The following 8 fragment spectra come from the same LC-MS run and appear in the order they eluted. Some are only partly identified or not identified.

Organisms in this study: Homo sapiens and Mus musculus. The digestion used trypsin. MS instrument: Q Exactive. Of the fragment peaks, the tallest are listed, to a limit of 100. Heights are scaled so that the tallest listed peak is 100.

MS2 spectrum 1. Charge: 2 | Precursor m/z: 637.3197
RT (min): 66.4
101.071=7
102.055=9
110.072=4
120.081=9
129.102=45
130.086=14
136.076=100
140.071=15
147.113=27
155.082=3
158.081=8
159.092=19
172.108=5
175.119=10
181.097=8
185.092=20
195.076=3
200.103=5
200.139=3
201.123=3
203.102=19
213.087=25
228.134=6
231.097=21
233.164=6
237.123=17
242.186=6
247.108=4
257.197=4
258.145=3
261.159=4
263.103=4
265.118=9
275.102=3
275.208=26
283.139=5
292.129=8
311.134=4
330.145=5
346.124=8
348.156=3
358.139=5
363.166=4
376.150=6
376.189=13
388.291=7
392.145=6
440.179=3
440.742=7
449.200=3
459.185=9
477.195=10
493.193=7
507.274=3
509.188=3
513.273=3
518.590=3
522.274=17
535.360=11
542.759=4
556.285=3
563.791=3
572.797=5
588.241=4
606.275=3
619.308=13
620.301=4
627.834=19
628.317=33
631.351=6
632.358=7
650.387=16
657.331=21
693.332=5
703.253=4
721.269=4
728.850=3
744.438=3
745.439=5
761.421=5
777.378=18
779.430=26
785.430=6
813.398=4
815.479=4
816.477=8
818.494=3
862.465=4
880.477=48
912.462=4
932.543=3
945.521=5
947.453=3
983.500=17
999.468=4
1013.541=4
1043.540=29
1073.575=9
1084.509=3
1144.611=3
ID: ETYTEDFIKK
Certainty: 0.99
Labelled peaks: 136.076 is Imm-Y, 880.477 is y7, 129.102 is y1-H2O, 628.317 is p-H2O++, 1043.540 is y8, 147.113 is y1, 275.208 is y2, 779.430 is y6, 213.087 is b2-H2O, 231.097 is b2, 203.102 is a2, 237.123 is TY-CO internal, 522.274 is y8++, 650.387 is y5, 130.086 is y1-NH3, 376.189 is DFI internal, 535.360 is y4, 477.195 is b4-H2O, 265.118 is TY internal, 120.081 is Imm-F, 102.055 is a1, 346.124 is TED internal, 440.742 is y7++, 388.291 is y3, 493.193 is TEDF internal, 242.186 is IK internal, 376.150 is b3-H2O, 392.145 is EDF internal, 233.164 is FI-CO internal, 572.797 is y9++, 761.421 is y6-H2O, 721.269 is b6-H2O, 257.197 is y2-H2O, 261.159 is FI internal, 263.103 is DF internal, 247.108 is TY-H2O internal, 862.465 is y7-H2O, 563.791 is y9-H2O++, 509.188 is YTED internal, 513.273 is y8-H2O++

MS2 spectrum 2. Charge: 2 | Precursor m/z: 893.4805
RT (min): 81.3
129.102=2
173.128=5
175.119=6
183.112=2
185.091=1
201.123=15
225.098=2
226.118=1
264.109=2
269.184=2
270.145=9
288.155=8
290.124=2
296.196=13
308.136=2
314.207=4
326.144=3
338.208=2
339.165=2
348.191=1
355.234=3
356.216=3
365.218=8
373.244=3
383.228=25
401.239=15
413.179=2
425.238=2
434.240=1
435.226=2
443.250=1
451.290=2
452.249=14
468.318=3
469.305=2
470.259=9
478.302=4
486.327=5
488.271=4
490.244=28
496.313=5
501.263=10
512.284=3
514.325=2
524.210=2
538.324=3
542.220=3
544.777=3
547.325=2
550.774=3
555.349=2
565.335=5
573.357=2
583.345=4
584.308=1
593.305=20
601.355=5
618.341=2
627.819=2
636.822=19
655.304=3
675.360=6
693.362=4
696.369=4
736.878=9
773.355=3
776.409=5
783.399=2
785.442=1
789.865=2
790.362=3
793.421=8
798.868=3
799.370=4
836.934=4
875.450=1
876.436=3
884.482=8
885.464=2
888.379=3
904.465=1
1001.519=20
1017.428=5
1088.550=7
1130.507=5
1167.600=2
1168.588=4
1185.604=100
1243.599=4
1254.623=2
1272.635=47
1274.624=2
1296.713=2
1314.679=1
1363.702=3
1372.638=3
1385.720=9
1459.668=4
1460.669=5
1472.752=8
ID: LSLSLSPSPQTGKPSMR
Certainty: 0.99
Labelled peaks: 1185.604 is y11, 1272.635 is y12, 490.244 is y4, 383.228 is b4-H2O, 593.305 is y11++, 1001.519 is y9, 636.822 is y12++, 201.123 is b2, 401.239 is b4, 296.196 is b3-H2O, 501.263 is y9++, 1385.720 is y13, 736.878 is y14++, 270.145 is SLS-H2O internal, 288.155 is SLS internal, 793.421 is y15++, 1472.752 is y14, 884.482 is p-H2O++, 1088.550 is y10, 675.360 is y6, 175.119 is y1, 173.128 is a2, 776.409 is y7, 486.327 is a5, 601.355 is b6, 496.313 is b5-H2O, 693.362 is y13++, 836.934 is y16++, 314.207 is b3, 583.345 is b6-H2O, 512.284 is PQTGK internal, 373.244 is a4, 544.777 is y10++, 1167.600 is y11-H2O, 514.325 is b5, 618.341 is y5, 1254.623 is y12-H2O, 627.819 is y12-H2O++, 573.357 is a6, 1296.713 is b13, 183.112 is b2-H2O, 185.091 is SP internal, 904.465 is y8, 785.442 is b8, 226.118 is PQ internal
Looks chimeric with: STHSELLEDYYQSGR (2+), giving 326.144 is b3, 413.179 is b4, 542.220 is b5, 655.304 is b6, 773.355 is y6, 888.379 is y7, 1017.428 is y8, 1130.507 is y9, 1243.599 is y10, 1372.638 is y11, 1459.668 is y12

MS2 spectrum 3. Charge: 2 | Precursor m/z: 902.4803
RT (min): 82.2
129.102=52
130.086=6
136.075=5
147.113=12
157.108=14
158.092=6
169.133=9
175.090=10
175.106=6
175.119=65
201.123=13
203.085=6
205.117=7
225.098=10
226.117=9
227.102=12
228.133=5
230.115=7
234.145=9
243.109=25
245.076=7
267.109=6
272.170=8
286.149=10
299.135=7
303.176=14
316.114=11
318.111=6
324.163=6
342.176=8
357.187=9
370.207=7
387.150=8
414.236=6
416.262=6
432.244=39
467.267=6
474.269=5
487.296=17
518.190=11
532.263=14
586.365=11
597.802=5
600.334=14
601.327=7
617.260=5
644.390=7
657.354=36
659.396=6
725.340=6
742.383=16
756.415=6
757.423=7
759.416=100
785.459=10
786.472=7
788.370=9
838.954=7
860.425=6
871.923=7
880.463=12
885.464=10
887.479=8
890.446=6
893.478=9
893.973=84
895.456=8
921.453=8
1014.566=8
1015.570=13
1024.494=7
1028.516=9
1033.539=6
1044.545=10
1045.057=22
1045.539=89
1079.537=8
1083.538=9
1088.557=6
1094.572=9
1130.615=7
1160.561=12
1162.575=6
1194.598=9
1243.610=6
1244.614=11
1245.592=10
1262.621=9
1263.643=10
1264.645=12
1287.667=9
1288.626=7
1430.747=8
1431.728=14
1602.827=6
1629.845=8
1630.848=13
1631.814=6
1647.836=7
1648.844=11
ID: RNFILDQTNVSAAAQR
Certainty: 0.99
Labelled peaks: 759.416 is b6, 1045.539 is y10, 893.973 is p-NH3++, 175.119 is y1, 742.383 is b6-NH3, 157.108 is y1-H2O, 303.176 is y2, 1630.848 is y15-NH3, 1160.561 is y11, 1648.844 is y15 isotope, 286.149 is y2-NH3, 1028.516 is y10-NH3, 893.478 is p-H2O++, 357.187 is y3-NH3, 342.176 is AAAQ internal, 1629.845 is b15, 1430.747 is b13, 887.479 is b7, 1647.836 is y15, 601.327 is b10++, 644.390 is b5, 230.115 is SAA internal, 158.092 is y1-NH3

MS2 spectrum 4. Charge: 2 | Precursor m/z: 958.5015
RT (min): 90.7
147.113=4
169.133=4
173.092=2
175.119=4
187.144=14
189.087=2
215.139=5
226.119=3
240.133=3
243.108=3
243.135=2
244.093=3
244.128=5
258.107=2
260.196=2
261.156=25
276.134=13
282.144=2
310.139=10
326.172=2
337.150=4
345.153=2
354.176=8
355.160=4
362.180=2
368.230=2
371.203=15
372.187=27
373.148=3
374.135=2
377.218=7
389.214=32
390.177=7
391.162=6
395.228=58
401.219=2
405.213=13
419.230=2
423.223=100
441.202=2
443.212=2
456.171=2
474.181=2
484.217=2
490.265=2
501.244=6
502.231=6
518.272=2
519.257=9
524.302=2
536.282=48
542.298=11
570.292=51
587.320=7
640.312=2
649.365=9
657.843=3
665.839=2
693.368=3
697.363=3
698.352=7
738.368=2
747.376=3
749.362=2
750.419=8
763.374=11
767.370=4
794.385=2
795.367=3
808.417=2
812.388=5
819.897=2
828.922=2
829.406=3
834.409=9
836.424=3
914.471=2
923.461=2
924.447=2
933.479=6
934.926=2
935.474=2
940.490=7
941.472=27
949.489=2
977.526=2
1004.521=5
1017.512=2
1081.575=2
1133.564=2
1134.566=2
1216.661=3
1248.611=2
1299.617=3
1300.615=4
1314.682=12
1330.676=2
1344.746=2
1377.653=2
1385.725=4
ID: LEEAEKEAELHLTYLK
Certainty: 0.90
Labelled peaks: 215.139 is a2, 147.113 is y1, 1216.661 is y10, 829.406 is b7, 747.376 is b13++, 243.135 is b2, 524.302 is y4, 949.489 is p-H2O++, 738.368 is b13-H2O++, 1344.746 is y11, 640.312 is b11++, 819.897 is b14-H2O++, 443.212 is b4, 260.196 is y2, 828.922 is b14++

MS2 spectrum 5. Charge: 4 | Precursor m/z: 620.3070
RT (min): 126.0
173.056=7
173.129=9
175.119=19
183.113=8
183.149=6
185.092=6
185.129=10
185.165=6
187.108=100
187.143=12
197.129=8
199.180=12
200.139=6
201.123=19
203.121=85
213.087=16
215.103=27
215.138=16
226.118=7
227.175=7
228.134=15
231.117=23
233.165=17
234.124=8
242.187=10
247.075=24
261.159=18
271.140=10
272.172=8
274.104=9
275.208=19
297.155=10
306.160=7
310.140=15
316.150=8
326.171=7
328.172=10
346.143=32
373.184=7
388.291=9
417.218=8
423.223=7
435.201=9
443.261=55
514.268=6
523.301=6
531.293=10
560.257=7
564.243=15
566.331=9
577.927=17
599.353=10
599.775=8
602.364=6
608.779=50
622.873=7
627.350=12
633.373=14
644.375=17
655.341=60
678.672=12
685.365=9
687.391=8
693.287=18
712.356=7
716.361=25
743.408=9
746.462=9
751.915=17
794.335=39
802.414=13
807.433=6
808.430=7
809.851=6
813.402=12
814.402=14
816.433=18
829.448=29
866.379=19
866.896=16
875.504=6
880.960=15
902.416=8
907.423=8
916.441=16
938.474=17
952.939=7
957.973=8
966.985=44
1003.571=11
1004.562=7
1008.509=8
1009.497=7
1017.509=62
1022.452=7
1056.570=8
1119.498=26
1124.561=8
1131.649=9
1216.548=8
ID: VMDVTGDEEEEIKQEINMLKK
Certainty: 0.99
Labelled peaks: 203.121 is a2, 1017.509 is y17++, 966.985 is y16++, 346.143 is b3, 231.117 is b2, 275.208 is y2, 816.433 is y13++, 751.915 is y12++, 938.474 is y15++, 880.960 is y14++, 633.373 is y5, 678.672 is y17+++, 1003.571 is y8, 566.331 is y9++, 746.462 is y6, 1131.649 is y9, 388.291 is y3, 743.408 is y12-NH3++, 274.104 is TGD internal, 687.391 is y11++, 957.973 is y16-H2O++, 1008.509 is y17-H2O++, 1124.561 is y19++, 316.150 is DVT internal, 622.873 is y10++, 875.504 is y7, 807.433 is y13-H2O++
Looks chimeric with: DKFPEVIINFPDPAQK (3+), giving 443.261 is y4, 655.341 is y6, 716.361 is b6, 802.414 is y7, 829.448 is b7, 1056.570 is b9

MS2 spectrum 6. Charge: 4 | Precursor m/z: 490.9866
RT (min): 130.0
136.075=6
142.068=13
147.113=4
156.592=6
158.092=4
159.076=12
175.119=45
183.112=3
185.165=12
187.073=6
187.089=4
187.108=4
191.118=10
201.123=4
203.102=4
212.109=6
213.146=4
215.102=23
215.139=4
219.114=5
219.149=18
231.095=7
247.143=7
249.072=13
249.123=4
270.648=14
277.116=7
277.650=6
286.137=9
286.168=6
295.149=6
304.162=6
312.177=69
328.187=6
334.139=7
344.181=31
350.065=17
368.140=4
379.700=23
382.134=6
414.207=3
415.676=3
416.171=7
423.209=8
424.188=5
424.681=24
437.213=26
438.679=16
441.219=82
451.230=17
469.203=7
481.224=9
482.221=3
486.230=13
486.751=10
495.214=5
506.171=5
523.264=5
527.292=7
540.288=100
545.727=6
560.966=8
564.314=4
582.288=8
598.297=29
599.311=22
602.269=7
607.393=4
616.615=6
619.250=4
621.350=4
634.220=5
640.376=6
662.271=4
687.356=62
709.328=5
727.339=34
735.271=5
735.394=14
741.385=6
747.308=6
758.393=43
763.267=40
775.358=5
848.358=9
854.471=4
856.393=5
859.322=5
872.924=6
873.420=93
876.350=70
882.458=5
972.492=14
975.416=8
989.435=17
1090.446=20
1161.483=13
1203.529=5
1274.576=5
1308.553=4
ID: (+42.01)-YGPQTQLEEDAITPNDK
Certainty: 0.75
Labelled peaks: 873.420 is y8, 687.356 is y6, 758.393 is y7, 344.181 is y6++, 437.213 is y8++, 379.700 is y7++, 136.075 is Imm-Y, 856.393 is y8-NH3, 147.113 is y1

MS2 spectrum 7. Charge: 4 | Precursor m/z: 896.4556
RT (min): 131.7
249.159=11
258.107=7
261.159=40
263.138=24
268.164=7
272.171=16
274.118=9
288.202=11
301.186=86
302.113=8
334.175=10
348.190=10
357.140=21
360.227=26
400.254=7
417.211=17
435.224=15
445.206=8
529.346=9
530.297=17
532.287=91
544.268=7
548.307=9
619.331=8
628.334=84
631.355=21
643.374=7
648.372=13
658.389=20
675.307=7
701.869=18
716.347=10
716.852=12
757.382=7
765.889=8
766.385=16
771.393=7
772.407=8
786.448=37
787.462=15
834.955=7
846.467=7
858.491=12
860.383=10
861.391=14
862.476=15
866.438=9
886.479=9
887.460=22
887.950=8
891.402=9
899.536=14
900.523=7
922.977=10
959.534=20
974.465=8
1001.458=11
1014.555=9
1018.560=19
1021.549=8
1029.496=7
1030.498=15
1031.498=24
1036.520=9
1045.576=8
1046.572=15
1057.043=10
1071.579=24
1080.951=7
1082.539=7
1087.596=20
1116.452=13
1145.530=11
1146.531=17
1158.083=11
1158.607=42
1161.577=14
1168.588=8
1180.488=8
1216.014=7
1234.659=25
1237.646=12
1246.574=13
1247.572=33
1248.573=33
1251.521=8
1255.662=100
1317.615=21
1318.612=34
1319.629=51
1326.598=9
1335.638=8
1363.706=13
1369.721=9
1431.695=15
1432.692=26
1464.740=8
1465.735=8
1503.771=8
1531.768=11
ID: VYATILNAGTNTDGFKEQGVTFPSGDIQEQLIR
Certainty: 0.99
Labelled peaks: 1255.662 is y11, 628.334 is y11++, 1158.607 is y10, 786.448 is y6, 1318.612 is b13-NH3 isotope, 1071.579 is y9, 263.138 is b2, 1317.615 is b13-NH3, 357.140 is PSGD internal, 658.389 is y5, 701.869 is y12++, 417.211 is b4-H2O, 530.297 is b5-H2O, 435.224 is b4, 899.536 is y7, 1237.646 is y11-H2O, 288.202 is y2, 348.190 is VTF internal, 334.175 is b3, 529.346 is y4, 548.307 is b5, 1014.555 is y8, 619.331 is y11-H2O++, 1503.771 is y13, 643.374 is b6-H2O, 1082.539 is b21-NH3++, 846.467 is b8

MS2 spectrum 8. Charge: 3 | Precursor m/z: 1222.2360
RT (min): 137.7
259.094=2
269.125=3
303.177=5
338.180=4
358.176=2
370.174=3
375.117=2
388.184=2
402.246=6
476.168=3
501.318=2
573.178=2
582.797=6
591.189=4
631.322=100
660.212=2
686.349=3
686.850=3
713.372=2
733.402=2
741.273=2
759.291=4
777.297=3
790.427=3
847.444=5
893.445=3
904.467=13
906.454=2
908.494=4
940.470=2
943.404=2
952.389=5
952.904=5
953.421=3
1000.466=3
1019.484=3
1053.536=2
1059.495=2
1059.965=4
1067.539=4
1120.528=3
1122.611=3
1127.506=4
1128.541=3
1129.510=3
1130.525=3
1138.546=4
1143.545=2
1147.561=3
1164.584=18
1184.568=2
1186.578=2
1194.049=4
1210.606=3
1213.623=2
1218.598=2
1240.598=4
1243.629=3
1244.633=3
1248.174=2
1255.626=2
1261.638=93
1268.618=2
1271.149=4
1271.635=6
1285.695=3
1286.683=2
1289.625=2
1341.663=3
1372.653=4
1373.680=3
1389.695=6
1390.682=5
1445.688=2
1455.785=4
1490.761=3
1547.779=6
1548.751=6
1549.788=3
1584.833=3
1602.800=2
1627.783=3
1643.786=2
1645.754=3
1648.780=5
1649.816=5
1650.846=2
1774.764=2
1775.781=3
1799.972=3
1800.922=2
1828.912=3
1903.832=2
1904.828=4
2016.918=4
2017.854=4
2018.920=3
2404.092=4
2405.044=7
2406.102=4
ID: SDGDTDSVSTMVVHDVEEITGTQPPYGGGTMVVQR
Certainty: 0.99
Labelled peaks: 631.322 is y12++, 1261.638 is y12, 1164.584 is y11, 904.467 is y9, 582.797 is y11++, 402.246 is y3, 1547.779 is y15, 1389.695 is y13, 847.444 is y8, 303.177 is y2, 952.389 is b18++, 591.189 is b6, 1372.653 is y13-NH3, 1067.539 is y10, 759.291 is b8-H2O, 2404.092 is b23, 686.850 is y13-NH3++, 1341.663 is y25-H2O++, 1244.633 is y12-NH3, 777.297 is b8, 1490.761 is y14, 1129.510 is b22-H2O++, 476.168 is b5, 686.349 is y13-H2O++, 1243.629 is y12-H2O, 790.427 is y7, 1147.561 is y11-NH3, 1775.781 is b17 isotope, 375.117 is b4, 733.402 is y6, 358.176 is PPY internal, 501.318 is y4, 573.178 is b6-H2O, 943.404 is b18-H2O++, 1774.764 is b17, 660.212 is b7-H2O, 388.184 is TGTQ internal, 259.094 is EE internal